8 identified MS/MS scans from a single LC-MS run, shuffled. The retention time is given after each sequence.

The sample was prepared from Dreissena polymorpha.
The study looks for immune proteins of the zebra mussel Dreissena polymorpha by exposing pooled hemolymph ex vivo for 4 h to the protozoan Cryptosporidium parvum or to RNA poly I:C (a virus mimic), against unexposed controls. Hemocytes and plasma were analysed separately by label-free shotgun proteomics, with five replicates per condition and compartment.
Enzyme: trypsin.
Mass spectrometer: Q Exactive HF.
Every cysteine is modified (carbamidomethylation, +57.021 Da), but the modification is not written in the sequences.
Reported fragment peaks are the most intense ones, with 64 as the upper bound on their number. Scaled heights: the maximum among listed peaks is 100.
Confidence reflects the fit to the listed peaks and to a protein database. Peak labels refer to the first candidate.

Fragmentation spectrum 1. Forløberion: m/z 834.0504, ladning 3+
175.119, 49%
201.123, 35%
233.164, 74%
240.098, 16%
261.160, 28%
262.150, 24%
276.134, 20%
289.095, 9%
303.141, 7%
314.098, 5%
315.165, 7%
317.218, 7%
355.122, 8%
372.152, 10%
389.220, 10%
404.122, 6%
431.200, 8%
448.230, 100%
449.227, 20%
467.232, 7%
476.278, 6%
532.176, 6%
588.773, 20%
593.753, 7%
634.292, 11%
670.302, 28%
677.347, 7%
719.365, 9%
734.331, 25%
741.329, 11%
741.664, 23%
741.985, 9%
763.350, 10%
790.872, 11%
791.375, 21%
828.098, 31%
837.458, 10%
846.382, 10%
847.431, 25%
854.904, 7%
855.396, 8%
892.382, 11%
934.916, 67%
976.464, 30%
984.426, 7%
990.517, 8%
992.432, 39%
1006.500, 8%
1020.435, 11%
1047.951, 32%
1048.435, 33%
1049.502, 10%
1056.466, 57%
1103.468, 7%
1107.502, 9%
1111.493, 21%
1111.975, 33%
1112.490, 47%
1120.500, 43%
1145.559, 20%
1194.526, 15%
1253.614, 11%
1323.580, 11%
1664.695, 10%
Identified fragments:
ion	m/z
y3	448.230
a2	233.164
y14 2+	934.916
y16 2+	1056.466
y1	175.119
y17 2+	1120.500
y15 2+	992.432
y17-NH3 2+	1111.975
y16-NH3 2+	1047.951
y10 2+	670.302
b2	261.160
y11 2+	734.331
y2	262.150
b17-NH3 2+	1111.493
y12 2+ iso1	791.375
y9 2+	588.773
internal FQ	276.134
y7	892.382
y12 2+	790.872
y8	1020.435
y5	634.292
internal QQD	372.152
b3	389.220
y13-NH3 2+	846.382
internal CQ	289.095
y3-NH3	431.200
y13 2+	854.904
internal QDC	404.122
ID: IFQQDCQLQYRQEEADWSR
Chance of being right: 99%
Probable second peptide in the scan: DLDDTMEQNETLSR [z=2] - y6 719.365, y7 847.431, y8 976.464, y9 1107.502, y11 1323.580
Recorded at 52.4 min

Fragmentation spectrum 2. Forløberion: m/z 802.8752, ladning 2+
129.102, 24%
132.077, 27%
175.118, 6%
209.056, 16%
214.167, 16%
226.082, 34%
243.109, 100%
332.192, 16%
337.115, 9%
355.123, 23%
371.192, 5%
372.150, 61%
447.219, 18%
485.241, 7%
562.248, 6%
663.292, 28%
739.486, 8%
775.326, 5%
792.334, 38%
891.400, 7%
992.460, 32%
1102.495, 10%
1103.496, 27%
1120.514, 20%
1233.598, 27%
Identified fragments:
ion	m/z
b2	243.109
b3	372.150
y7	792.334
b2-NH3	226.082
y9	992.460
y6	663.292
y11	1233.598
y10-NH3	1103.496
y1-H2O	129.102
b3-NH3	355.123
y10	1120.514
y4	447.219
y3	332.192
y10-H2O	1102.495
b4	485.241
y8	891.400
y5	562.248
internal QEI	371.192
ID: NQEIQTVETDDNAK
Chance of being right: 99%
Recorded at 29.4 min

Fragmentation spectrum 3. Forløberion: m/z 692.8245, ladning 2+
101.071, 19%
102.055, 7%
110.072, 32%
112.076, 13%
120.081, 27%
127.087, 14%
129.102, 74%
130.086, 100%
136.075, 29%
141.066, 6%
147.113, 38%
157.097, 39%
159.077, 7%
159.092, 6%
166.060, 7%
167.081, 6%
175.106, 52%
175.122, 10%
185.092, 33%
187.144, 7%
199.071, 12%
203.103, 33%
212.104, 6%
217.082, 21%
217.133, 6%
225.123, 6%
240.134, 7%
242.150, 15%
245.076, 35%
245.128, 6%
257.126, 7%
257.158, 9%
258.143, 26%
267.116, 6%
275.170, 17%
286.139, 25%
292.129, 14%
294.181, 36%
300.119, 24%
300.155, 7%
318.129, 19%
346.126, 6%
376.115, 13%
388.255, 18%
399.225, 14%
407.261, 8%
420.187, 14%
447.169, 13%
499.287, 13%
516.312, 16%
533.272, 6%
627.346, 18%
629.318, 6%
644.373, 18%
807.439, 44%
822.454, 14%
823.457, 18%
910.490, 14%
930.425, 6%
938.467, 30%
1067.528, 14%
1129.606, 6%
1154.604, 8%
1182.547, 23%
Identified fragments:
ion	m/z
y1-NH3	130.086
y1-H2O	129.102
a2	175.106
y6	807.439
y1	147.113
internal DE	245.076
b2	203.103
b2-H2O	185.092
y7	938.467
imm. Y	136.075
y2-NH3	258.143
b3-H2O	300.119
y9	1182.547
internal TD	217.082
b3	318.129
imm. Q	101.071
y5-NH3	627.346
y3	388.255
y5	644.373
y2	275.170
y4	516.312
internal QL	242.150
internal YQQ	420.187
y8	1067.528
internal YQ	292.129
y4-NH3	499.287
internal DEM	376.115
b4	447.169
internal TD-H2O	199.071
y2-H2O	257.158
internal QQ	257.126
imm. E	102.055
internal TDE	346.126
internal YQQL	533.272
ID: TTDEMYQQLQK
Chance of being right: 99%
Recorded at 39.6 min

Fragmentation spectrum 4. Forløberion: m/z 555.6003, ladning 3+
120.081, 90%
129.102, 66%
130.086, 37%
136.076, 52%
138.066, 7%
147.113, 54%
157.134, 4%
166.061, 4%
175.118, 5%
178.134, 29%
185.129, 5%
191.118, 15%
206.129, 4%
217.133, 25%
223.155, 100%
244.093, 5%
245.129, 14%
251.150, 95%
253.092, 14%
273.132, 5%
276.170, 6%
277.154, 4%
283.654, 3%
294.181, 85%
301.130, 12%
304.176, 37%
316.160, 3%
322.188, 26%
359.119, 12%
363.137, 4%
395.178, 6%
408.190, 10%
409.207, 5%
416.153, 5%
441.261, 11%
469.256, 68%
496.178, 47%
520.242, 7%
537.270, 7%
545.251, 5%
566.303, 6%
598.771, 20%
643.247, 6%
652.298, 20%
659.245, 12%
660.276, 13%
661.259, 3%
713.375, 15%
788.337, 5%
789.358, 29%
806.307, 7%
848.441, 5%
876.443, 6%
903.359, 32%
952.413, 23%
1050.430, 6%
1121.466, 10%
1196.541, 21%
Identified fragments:
ion	m/z
a2	223.155
b2	251.150
imm. F	120.081
y2	294.181
b4	469.256
y1-H2O	129.102
y1	147.113
imm. Y	136.076
internal HDQD	496.178
y1-NH3	130.086
b3-H2O	304.176
y6	789.358
b3	322.188
internal FP-CO	217.133
y7	952.413
y9	1196.541
y5	652.298
y9 2+	598.771
b6	713.375
internal FP	245.129
internal HD	253.092
internal PFYHD	660.276
internal DQD	359.119
internal YH	301.130
a4	441.261
internal PFY	408.190
y4	537.270
y4-NH3	520.242
b5	566.303
b7	876.443
y2-H2O	276.170
y6 2+	395.178
internal PFYH	545.251
y3	409.207
internal PFYHDQ	788.337
internal LA	185.129
internal YHD	416.153
a7	848.441
internal YH-CO	273.132
internal DQ	244.093
y2-NH3	277.154
internal LA-CO	157.134
b5 2+	283.654
ID: HLAFPFYHDQDFK
Chance of being right: 99%
Recorded at 57.0 min

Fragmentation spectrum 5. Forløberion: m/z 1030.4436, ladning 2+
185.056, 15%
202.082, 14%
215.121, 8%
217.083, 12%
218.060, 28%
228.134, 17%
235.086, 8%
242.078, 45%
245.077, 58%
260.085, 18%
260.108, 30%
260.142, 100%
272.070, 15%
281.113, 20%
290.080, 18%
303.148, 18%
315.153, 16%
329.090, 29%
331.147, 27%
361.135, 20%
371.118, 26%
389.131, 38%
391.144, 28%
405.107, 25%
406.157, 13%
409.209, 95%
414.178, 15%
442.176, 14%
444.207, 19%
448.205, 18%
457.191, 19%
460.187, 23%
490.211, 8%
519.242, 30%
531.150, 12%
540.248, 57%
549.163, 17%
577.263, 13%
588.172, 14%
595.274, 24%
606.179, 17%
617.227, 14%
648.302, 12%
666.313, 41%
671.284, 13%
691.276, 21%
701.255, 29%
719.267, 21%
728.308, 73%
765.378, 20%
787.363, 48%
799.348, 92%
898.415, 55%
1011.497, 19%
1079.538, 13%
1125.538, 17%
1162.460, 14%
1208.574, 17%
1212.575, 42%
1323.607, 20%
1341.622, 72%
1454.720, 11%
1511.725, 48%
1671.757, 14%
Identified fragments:
ion	m/z
internal MK	260.142
y3	409.209
y7	799.348
y6	728.308
y12	1341.622
internal DE	245.077
y4	540.248
y8	898.415
y14	1511.725
b3-H2O	242.078
y11	1212.575
b4	389.131
internal AGM	260.108
b7-H2O	701.255
internal CG	218.060
internal AGMM	391.144
b4-H2O	371.118
internal DEC	405.107
internal ECGI	460.187
b7	719.267
a7	691.276
y2	281.113
a4	361.135
y12-H2O	1323.607
internal IESN	444.207
y9	1011.497
b3	260.085
internal EC	290.080
internal GMMK	448.205
y10	1125.538
internal NI	228.134
b6	606.179
b5	549.163
internal EC-H2O	272.070
b6-H2O	588.172
internal SN	202.082
y15	1671.757
b11	1162.460
y5	671.284
b5-H2O	531.150
internal ES	217.083
y13	1454.720
ID: GSDECGIESNIVAGMMKFD
Chance of being right: 99%
Recorded at 81.6 min

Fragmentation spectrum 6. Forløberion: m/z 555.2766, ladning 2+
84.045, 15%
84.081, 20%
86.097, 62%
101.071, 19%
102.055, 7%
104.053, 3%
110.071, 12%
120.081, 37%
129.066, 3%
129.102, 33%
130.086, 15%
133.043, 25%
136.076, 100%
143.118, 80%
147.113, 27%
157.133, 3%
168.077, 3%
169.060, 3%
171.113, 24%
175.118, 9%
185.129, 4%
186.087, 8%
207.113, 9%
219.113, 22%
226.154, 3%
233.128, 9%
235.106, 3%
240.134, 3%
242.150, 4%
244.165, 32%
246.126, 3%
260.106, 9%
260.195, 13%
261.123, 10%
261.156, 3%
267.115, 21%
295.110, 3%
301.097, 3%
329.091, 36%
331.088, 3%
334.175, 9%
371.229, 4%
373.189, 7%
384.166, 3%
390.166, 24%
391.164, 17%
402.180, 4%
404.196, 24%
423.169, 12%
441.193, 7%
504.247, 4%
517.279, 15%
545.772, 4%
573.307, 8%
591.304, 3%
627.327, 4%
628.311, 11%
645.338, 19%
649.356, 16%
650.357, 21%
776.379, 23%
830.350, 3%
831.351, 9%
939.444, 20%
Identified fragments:
ion	m/z
imm. Y	136.076
a2	143.118
imm. L/I	86.097
y1-H2O	129.102
y2	244.165
y1	147.113
imm. C(cam)	133.043
b2	171.113
y3	404.196
y6	776.379
internal YM-CO	267.115
imm. K-NH3	84.081
y7	939.444
y5	645.338
imm. Q	101.071
imm. Q-NH3	84.045
y4	517.279
y1-NH3	130.086
internal YMQ	423.169
y5-NH3	628.311
internal MQ	260.106
b3	334.175
internal MQL	373.189
internal QL	242.150
internal QLC	402.180
y2-H2O	226.154
imm. M	104.053
internal YM	295.110
ID: AVYMQLCPK
Chance of being right: 99%
Recorded at 46.6 min

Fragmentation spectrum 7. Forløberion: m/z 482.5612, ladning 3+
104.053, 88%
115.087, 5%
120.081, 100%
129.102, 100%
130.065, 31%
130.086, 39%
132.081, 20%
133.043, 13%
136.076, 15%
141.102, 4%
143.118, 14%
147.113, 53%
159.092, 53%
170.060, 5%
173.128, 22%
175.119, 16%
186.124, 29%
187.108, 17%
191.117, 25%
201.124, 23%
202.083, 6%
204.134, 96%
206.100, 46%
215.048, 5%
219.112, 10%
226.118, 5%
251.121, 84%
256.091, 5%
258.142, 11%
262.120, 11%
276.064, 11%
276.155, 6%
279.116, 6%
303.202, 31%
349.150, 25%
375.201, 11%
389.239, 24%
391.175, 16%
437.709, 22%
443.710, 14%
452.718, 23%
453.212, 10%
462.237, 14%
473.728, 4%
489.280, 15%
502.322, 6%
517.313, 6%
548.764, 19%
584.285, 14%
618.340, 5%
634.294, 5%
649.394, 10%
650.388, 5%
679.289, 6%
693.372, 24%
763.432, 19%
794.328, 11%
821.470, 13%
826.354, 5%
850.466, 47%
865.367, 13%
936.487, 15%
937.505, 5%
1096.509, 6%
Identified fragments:
ion	m/z
y1-H2O	129.102
imm. F	120.081
y2	204.134
imm. M	104.053
a2	251.121
y1	147.113
imm. W	159.092
y1-NH3	130.086
y3	303.202
y2-H2O	186.124
internal FA-CO	191.117
y6	693.372
y9 2+	548.764
y2-NH3	187.108
internal GFW	391.175
y8	936.487
y4	489.280
y10 2+	584.285
imm. C(cam)	133.043
y7	821.470
internal CD	276.064
internal FA	219.112
y9	1096.509
b2	279.116
ID: MFACDKGFWVGK
Chance of being right: 99%
Recorded at 56.2 min

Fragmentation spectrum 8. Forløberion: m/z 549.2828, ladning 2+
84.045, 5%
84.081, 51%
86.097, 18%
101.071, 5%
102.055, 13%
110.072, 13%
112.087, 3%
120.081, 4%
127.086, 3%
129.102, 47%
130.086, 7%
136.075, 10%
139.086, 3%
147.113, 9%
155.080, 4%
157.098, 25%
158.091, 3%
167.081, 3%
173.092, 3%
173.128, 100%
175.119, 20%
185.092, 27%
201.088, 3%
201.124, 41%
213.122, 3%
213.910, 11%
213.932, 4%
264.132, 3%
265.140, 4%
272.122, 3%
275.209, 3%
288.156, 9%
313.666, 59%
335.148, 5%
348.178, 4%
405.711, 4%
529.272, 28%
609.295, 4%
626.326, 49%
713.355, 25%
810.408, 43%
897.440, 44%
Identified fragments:
ion	m/z
a2	173.128
y5 2+	313.666
y5	626.326
y8	897.440
y7	810.408
b2	201.124
y4	529.272
internal SP	185.092
internal SP-CO	157.098
y6	713.355
y1	175.119
imm. E	102.055
b3	288.156
imm. Q	101.071
imm. E-H2O	84.045
y5-NH3	609.295
y7 2+	405.711
y6-H2O 2+	348.178
internal SPS	272.122
internal SP-H2O	167.081
imm. R-NH3	112.087
y1-NH3	158.091
ID: TVSPSPPQER
Chance of being right: 99%
Recorded at 22.2 min